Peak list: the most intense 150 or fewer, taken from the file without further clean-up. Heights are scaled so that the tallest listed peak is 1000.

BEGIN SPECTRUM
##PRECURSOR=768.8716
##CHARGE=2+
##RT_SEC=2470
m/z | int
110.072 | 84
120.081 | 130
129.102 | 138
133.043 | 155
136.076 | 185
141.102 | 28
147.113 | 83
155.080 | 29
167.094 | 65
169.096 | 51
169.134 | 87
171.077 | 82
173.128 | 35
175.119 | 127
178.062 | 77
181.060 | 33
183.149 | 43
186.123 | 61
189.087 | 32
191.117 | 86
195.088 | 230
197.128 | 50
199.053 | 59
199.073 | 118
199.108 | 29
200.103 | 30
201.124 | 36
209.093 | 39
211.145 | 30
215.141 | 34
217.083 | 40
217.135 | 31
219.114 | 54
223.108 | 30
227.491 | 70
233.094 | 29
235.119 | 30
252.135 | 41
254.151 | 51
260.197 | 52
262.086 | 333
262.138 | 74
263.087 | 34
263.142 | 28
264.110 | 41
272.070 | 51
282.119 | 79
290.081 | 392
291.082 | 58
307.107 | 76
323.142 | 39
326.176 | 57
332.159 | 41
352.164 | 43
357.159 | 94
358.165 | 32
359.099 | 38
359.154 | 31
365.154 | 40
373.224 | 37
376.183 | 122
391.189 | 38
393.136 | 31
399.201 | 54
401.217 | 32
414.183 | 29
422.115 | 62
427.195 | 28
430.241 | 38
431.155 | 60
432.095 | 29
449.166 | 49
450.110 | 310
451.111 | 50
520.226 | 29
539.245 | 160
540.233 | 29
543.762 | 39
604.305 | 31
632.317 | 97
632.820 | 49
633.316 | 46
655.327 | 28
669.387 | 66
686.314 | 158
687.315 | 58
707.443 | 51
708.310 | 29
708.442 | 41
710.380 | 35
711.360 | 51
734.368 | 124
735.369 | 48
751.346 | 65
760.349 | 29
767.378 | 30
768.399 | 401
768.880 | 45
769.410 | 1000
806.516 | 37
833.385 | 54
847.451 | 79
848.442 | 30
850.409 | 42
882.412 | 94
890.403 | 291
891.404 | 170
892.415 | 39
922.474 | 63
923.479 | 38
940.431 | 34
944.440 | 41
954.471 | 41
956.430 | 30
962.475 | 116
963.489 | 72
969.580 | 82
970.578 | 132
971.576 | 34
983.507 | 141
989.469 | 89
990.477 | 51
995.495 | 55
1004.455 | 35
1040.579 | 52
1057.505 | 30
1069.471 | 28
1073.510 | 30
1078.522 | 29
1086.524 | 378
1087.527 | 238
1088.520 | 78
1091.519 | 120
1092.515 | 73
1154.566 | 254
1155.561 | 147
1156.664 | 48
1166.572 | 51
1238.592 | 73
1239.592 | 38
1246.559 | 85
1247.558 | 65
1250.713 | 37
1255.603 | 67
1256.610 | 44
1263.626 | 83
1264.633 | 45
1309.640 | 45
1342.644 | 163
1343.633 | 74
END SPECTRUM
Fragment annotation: 110.072 imm H, 120.081 imm F, 133.043 imm C(cam), 167.094 a2, 175.119 y1, 195.088 b2, 264.110 b3-H2O, 282.119 b3, 365.154 b4-H2O, 760.349 p-NH3++, 944.440 y7, 1057.505 y8, 1154.566 y9, 1155.561 y9 isotope, 1238.592 y10-NH3, 1239.592 y10-NH3 isotope, 1255.603 y10, 1256.610 y10 isotope, 1342.644 y11
Best hit: GHSTPLC(+57.02)DSFIFR
Probability: 0.99
Modified residues: carbamidomethylation on C7; Formula: C68H101N19O20S; Share of listed intensity explained: 15%; Protein's organism: Bos taurus; Stretches of unproven order: G1-H2, C7-F12
Likely interfering peptide: C(+57.02)EC(+57.02)PVGFFYNDK/2 at m/z 768.32, with 147.113 y1, 262.138 y2, 290.081 b2, 376.183 y3, 450.110 b3, 539.245 y4, 686.314 y5, 833.385 y6, 890.403 y7, 989.469 y8, 1086.524 y9, 1246.559 y10

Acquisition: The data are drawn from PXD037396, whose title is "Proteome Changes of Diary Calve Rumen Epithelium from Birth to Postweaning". The sample analysed here came from Bos taurus. The sample: strain: Holstein; material: rumen epithelium. Protease: trypsin. Acquisition: HCD on Q Exactive HF.